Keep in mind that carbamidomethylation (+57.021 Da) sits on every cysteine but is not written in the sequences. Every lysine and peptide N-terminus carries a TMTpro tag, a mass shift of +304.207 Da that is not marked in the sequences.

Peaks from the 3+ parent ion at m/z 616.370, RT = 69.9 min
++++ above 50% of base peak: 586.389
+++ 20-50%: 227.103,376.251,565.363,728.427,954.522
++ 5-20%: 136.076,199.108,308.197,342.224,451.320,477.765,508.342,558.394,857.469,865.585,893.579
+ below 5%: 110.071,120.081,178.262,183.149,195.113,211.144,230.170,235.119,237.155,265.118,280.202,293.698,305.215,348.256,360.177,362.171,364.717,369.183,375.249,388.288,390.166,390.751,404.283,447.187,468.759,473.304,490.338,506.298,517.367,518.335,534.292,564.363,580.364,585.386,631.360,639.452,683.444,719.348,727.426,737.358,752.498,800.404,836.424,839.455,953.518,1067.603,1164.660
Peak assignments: 451.320 -> y1 +K; 508.342 -> y2 +G; 565.363 -> y3 +G; 728.427 -> y4 +Y; 364.717 -> y4++; 857.469 -> y5 +E; 954.522 -> y6 +P; 477.765 -> y6++; 1067.603 -> y7 +L; 1164.660 -> y8 +P; 631.360 -> y9++ +P; 376.251 -> b1 +A; 473.304 -> b2 +P; 586.389 -> b3 +L; 683.444 -> b4 +P; 893.579 -> b6 +PL; 839.455 -> y5-H2O; 468.759 -> y6-H2O++; 727.426 -> y11-H2O++; 348.256 -> a1; 558.394 -> a3; 865.585 -> a6; 183.149 -> internal-PL-CO; 195.113 -> internal-PP; 199.108 -> internal-PE-CO; 211.144 -> internal-PL; 227.103 -> internal-PE; 308.197 -> internal-PLP; 390.166 -> internal-PEY; 447.187 -> internal-PEYG; 518.335 -> internal-PLPPL; 534.292 -> internal-PPLPE; 136.076 -> immonium Y; 305.215 -> cleaved tag
Shortlist: {"APLPPLPEYGGK": 0.99}
Modified residues: only the fixed ones
From protein: ATP synthase peripheral stalk subunit b, mitochondrial (Atp5pb, Q9CQQ7)
Peptide ends: one end was not made by the enzyme
Order not shown by the fragments: none

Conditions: organism=Mus musculus. Enzyme used for proteolysis: trypsin. Acquired on Orbitrap Fusion Lumos with HCD.